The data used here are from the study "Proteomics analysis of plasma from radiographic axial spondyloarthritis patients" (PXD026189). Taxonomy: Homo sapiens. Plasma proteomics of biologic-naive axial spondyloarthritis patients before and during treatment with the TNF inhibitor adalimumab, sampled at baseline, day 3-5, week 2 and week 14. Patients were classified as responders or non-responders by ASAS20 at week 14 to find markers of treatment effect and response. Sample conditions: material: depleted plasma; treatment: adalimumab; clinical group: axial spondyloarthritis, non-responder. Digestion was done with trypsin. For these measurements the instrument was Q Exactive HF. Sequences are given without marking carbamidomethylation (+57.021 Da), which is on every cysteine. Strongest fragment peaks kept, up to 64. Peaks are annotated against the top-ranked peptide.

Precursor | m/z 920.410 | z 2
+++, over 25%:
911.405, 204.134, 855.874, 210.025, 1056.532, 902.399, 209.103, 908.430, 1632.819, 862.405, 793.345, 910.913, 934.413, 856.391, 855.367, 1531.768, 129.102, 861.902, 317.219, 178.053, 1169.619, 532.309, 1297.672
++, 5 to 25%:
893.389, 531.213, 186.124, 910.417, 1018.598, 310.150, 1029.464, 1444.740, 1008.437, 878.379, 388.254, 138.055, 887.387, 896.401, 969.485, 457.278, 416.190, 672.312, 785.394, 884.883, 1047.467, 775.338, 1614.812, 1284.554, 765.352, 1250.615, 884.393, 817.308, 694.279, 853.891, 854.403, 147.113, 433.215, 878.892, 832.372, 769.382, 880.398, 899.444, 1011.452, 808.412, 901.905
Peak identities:
m/z 147.113: y1+ +K
m/z 204.134: y2+ +G
m/z 317.219: y3+ +L
m/z 388.254: y4+ +A
m/z 532.309: y6+ +GS
m/z 832.372: y8+ +FE[Cation:Al]
m/z 1047.467: y10+ +SQ
m/z 416.190: b4+
m/z 531.213: b5+ +D
m/z 694.279: b6+ +Y
m/z 793.345: b7+ +V
m/z 1008.437: b9+ +SQ
m/z 129.102: y1-H2O+
m/z 186.124: y2-H2O+
m/z 457.278: y5-H2O+
m/z 1029.464: y10-H2O+
m/z 853.891: y16-H2O++
m/z 775.338: b7-H2O+
m/z 765.352: a7+
m/z 911.405: p-H2O++
Proposed peptide: DSGRDYVSQFEGSALGK, carrying an aluminium ion in place of three protons (+23.958 Da) at an undetermined site
P(correct): 0.90
Protein: Apolipoprotein A-I (APOA1, P02647); Protein positions: 48-64; Organism: Homo sapiens